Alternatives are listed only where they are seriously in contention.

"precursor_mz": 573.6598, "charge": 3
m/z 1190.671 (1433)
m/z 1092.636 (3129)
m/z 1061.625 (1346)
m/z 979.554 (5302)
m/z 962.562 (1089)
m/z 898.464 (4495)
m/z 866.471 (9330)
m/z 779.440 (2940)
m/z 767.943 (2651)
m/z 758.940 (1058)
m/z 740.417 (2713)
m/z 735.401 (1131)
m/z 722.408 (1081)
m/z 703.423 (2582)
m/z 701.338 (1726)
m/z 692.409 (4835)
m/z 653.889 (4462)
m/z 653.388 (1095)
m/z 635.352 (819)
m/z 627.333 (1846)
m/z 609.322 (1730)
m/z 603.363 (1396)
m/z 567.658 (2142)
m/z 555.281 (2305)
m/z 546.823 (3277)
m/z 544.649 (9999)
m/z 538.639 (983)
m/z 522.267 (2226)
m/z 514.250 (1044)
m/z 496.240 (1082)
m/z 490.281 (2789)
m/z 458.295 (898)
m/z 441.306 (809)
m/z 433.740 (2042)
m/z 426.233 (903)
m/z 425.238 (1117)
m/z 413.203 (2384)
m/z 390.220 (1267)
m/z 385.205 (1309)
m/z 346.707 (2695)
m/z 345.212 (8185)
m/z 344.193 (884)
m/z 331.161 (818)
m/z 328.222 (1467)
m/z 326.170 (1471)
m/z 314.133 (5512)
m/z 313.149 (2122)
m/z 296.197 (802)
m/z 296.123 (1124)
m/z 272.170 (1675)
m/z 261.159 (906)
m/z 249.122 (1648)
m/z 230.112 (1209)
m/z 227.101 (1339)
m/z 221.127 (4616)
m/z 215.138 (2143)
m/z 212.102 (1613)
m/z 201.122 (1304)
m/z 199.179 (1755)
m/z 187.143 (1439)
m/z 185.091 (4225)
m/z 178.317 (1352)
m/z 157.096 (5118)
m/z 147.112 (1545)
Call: SPEVTLLLSSPHIPTK
Confidence: near certain
Mods: none
Elemental formula: C78H131N19O24
Matched intensity: 74%
Backbone bonds with an ion: 13 of 15
Residues the ladder does not order: P11-H12, P14-T15
Interpreted peaks: 147.112 = y1; 157.096 = a2; 185.091 = b2; 187.143 = internal-TL-CO; 201.122 = internal-VT; 215.138 = internal-TL; 227.101 = internal-PE; 296.123 = b3-H2O; 314.133 = b3; 326.170 = internal-PEV; 328.222 = internal-TLL; 345.212 = y3; 346.707 = y6++; 385.205 = a4; 390.220 = y7++; 413.203 = b4; 433.740 = y8++; 441.306 = internal-TLLL; 458.295 = y4; 490.281 = y9++; 496.240 = b5-H2O; 514.250 = b5; 544.649 = y15+++; 546.823 = y10++; 567.658 = precursor-H2O+++; 603.363 = y11++; 609.322 = b6-H2O; 627.333 = b6; 653.388 = internal-PEVTLL; 653.889 = y12++; 692.409 = y6; 703.423 = y13++; 722.408 = b7-H2O; 740.417 = b7; 758.940 = y14-H2O++; 767.943 = y14++; 779.440 = y7; 866.471 = y8; 979.554 = y9; 1092.636 = y10

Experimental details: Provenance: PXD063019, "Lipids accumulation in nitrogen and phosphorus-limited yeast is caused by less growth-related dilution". The study's record names Yarrowia lipolytica and Rhodotorula toruloides. Conditions of this sample: strain: IFO0880; material: cells; method: label-free data-dependent acquisition, Orbitrap Fusion Lumos. The peptides come from proteins digested with trypsin. Fragmentation: HCD.